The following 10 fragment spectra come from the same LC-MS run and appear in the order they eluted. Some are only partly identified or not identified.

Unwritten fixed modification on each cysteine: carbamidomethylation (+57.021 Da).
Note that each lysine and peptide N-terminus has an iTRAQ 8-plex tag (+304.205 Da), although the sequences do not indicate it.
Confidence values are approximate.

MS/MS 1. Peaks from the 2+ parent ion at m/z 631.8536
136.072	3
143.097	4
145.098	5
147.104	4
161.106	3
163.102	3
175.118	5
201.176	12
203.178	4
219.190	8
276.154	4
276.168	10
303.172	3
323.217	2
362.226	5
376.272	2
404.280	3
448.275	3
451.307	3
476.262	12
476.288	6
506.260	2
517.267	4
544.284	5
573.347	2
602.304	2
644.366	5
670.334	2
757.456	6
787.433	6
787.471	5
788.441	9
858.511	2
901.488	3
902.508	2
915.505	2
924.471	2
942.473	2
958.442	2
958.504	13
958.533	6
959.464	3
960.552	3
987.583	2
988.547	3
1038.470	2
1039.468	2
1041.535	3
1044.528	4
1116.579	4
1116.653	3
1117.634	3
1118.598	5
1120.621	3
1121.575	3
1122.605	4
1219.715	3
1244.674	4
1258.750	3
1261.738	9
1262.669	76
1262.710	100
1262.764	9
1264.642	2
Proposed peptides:
- GNPALTETR, probability 0.90
Matched intensity: 34%
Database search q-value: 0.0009
Peak annotations:
175.118 → y1
276.168 → y2
506.260 → y4
787.433 → y7
901.488 → y8
476.288 → b2
644.366 → b4
757.456 → b5
858.511 → b6
602.304 → y5-NH3
448.275 → a2
1262.710 → precursor

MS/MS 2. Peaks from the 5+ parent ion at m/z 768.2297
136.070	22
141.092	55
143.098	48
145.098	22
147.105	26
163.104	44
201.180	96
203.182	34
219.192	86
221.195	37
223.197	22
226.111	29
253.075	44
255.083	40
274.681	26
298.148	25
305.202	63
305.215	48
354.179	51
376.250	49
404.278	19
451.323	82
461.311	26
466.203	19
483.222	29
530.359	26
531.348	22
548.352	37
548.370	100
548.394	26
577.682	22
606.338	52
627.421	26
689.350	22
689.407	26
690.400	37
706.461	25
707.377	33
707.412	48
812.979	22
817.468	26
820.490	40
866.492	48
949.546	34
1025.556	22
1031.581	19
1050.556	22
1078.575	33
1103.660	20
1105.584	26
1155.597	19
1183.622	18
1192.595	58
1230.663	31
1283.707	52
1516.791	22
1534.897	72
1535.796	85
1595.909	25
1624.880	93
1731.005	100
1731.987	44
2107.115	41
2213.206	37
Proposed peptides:
- ATETLEENKPQQEPPKPDADSAPK, probability 0.90
Matched intensity: 36%
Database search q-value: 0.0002
Peak annotations:
451.323 → y1
548.370 → y2
817.468 → y10++
1731.005 → y11
2213.206 → y15
376.250 → b1
606.338 → b3
707.377 → b4
1078.575 → b7
1192.595 → b8
1624.880 → b9
2107.115 → b13
530.359 → y2-H2O
531.348 → y2-NH3
689.407 → y4-NH3
1050.556 → a7
354.179 → internal PQQ
483.222 → internal PQQE
305.215 → cleaved tag

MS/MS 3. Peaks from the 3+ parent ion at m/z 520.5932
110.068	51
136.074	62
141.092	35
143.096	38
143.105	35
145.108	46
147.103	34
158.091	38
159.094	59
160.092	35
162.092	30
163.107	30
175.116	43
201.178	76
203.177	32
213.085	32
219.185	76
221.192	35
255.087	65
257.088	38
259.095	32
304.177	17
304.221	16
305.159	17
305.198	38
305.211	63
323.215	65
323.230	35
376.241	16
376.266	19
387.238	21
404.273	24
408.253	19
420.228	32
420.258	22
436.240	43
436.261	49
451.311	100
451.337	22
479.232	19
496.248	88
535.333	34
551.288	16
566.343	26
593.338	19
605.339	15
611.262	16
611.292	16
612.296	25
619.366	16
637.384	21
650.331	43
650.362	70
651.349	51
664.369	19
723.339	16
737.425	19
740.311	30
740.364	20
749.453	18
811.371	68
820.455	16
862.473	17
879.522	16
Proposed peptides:
- MVDVAEDSSFR, probability 0.95
Matched intensity: 21%
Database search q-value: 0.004
Peak annotations:
175.116 → y1
496.248 → y4
740.311 → y6
811.371 → y7
436.261 → b1
820.455 → b5
158.091 → y1-NH3
304.177 → y2-H2O
305.159 → y2-NH3
479.232 → y4-NH3
408.253 → a1
305.211 → cleaved tag

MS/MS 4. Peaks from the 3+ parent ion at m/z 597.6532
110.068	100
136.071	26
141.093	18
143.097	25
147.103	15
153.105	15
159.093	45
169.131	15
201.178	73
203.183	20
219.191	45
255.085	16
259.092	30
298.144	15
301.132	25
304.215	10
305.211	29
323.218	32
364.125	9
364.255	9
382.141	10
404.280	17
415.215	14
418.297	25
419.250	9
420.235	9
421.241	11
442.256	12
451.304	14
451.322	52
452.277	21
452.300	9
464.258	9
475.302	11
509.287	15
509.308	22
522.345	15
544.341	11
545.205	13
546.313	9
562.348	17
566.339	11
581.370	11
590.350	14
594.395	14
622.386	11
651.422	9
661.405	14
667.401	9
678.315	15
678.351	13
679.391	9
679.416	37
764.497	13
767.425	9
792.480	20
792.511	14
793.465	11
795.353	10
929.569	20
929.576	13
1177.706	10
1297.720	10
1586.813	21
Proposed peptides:
- FGLGLHLYHEDVS, probability 0.90
Matched intensity: 18%
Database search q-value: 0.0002
Peak annotations:
452.277 → b1
509.308 → b2
622.386 → b3
679.416 → b4
792.480 → b5
929.569 → b6
1586.813 → b11
661.405 → b4-H2O
594.395 → a3
764.497 → a5
305.211 → cleaved tag

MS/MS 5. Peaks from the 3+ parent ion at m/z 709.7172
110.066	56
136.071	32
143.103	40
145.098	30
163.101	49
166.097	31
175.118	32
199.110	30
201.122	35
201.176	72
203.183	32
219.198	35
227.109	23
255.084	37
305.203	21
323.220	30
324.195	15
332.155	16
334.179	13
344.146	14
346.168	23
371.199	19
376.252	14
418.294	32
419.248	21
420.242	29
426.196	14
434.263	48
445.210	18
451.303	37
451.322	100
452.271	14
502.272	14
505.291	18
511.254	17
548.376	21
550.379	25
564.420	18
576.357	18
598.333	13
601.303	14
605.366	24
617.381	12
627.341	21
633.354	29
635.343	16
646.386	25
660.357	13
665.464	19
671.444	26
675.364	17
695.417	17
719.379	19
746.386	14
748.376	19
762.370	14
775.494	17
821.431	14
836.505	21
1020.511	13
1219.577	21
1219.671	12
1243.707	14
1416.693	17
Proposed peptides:
- LASIM[Oxidation]LASGSDDGTISIR, probability 0.65
Peak annotations:
175.118 → y1
646.386 → y6
418.294 → b1
576.357 → b3
671.444 → b4-H2O
548.376 → a3

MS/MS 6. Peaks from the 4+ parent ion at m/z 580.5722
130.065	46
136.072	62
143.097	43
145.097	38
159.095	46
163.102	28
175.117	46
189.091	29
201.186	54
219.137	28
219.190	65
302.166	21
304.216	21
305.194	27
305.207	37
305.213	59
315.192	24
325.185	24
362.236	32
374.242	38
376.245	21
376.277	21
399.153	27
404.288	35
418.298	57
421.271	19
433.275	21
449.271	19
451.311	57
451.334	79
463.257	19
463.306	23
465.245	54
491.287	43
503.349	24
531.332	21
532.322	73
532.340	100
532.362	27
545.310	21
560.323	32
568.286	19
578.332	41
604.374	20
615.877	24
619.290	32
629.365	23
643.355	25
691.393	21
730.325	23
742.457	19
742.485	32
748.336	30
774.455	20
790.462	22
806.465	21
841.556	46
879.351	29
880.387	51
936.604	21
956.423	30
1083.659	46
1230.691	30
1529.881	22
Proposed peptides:
- WSPDGELFFITDRK, probability 0.99
Matched intensity: 22%
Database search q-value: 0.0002
Peak annotations:
451.311 → y1
304.216 → y2++
936.604 → y5
1083.659 → y6
1230.691 → y7
615.877 → y7++
1529.881 → y10
491.287 → b1
578.332 → b2
806.465 → y4-NH3
560.323 → b2-H2O
463.306 → a1
159.095 → imm. W
305.213 → cleaved tag

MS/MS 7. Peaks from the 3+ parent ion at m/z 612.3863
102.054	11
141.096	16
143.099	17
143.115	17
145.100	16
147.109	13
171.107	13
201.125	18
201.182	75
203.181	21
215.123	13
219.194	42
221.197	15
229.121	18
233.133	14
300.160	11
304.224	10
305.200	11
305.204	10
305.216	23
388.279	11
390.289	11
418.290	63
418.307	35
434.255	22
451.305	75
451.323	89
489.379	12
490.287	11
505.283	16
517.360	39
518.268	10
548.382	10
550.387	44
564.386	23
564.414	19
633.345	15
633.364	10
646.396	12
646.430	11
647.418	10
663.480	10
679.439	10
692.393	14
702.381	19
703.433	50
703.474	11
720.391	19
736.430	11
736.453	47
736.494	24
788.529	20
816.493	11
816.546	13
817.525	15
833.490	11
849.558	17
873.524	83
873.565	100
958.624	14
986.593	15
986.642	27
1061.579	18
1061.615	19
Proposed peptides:
- LVEGLGILGEVK, probability 0.99
Matched intensity: 30%
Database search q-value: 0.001
Peak annotations:
451.323 → y1
550.387 → y2
679.439 → y3
736.453 → y4
418.290 → b1
517.360 → b2
646.396 → b3
703.433 → b4
873.524 → b6
489.379 → a2
102.054 → imm. E

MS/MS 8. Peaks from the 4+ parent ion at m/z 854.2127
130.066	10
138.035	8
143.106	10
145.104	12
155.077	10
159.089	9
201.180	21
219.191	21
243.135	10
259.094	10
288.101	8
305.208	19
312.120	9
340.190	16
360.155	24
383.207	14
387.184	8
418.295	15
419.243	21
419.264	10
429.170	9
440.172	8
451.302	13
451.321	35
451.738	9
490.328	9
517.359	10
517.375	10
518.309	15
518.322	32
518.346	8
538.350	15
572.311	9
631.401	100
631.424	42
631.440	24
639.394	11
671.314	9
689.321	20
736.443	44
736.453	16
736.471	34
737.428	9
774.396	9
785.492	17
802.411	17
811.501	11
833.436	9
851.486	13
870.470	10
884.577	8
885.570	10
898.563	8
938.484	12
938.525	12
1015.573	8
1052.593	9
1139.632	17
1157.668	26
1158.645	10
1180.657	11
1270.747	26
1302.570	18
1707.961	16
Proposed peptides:
- NVIPGVESGIMSSVPFDSLELSDPTSK, probability 0.99
Matched intensity: 38%
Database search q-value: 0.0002
Peak annotations:
451.321 → y1
538.350 → y2
639.394 → y3
736.453 → y4
851.486 → y5
938.525 → y6
1180.657 → y8
870.470 → y13++
419.264 → b1
518.322 → b2
631.401 → b3
785.492 → b5
884.577 → b6
1157.668 → b9
1270.747 → b10
1139.632 → b9-H2O
490.328 → a2
689.321 → internal PFDSLE

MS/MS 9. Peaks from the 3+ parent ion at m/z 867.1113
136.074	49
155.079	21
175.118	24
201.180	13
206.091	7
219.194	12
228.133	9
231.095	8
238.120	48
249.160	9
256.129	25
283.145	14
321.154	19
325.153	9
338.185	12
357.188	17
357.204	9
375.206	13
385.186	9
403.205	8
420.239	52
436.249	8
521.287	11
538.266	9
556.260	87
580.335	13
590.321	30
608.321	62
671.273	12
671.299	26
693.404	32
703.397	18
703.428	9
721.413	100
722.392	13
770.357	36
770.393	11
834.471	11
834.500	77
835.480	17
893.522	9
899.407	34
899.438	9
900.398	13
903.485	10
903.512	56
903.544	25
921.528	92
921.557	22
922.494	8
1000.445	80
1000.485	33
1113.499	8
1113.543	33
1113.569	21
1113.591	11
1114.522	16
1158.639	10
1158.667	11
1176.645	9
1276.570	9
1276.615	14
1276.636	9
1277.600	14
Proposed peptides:
- DTSLLSPGTFYLTEVDSMYR, probability 0.99
Matched intensity: 65%
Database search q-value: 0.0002
Peak annotations:
175.118 → y1
338.185 → y2
556.260 → y4
671.273 → y5
770.357 → y6
899.407 → y7
1000.445 → y8
1113.543 → y9
1276.570 → y10
420.239 → b1
521.287 → b2
608.321 → b3
721.413 → b4
834.500 → b5
921.528 → b6
1176.645 → b9
321.154 → y2-NH3
590.321 → b3-H2O
703.397 → b4-H2O
903.512 → b6-H2O
1158.639 → b9-H2O
580.335 → a3
238.120 → internal PGT-H2O
256.129 → internal PGT
136.074 → imm. Y

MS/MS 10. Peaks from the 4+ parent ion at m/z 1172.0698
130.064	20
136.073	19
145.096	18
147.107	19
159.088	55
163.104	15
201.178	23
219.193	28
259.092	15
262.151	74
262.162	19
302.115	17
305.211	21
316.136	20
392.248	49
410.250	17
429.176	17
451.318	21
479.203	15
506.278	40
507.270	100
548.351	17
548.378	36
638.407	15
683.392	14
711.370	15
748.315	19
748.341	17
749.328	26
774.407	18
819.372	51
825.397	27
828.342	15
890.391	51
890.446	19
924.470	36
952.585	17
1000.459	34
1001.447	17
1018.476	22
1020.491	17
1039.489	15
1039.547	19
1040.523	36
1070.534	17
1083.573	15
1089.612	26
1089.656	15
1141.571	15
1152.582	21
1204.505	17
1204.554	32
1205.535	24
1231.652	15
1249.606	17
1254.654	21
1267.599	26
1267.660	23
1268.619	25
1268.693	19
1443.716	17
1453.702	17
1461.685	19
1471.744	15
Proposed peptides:
- SNGFGGVDLDWEYPSSDADRNNLALLLQEWQAANQEDSR, probability 0.60
Peak annotations:
262.151 → y2
748.315 → y6
819.372 → y7
890.391 → y8
1204.554 → y10
392.248 → b1
506.278 → b2
1000.459 → y9-H2O
1001.447 → y9-NH3
1020.491 → b8-H2O
1249.606 → b10-NH3
136.073 → imm. Y
305.211 → cleaved tag

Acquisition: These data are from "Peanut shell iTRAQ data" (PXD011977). Sample organism: Arachis hypogaea. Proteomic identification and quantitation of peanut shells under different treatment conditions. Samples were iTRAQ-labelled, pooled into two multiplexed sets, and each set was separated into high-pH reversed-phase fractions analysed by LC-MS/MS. Conditions of this sample: run type: fraction series; material: shell; extract: high-pH reversed-phase peptide fraction; itraq channels: mixed treatment conditions. The protease used was trypsin. For these measurements the instrument was TripleTOF 5600.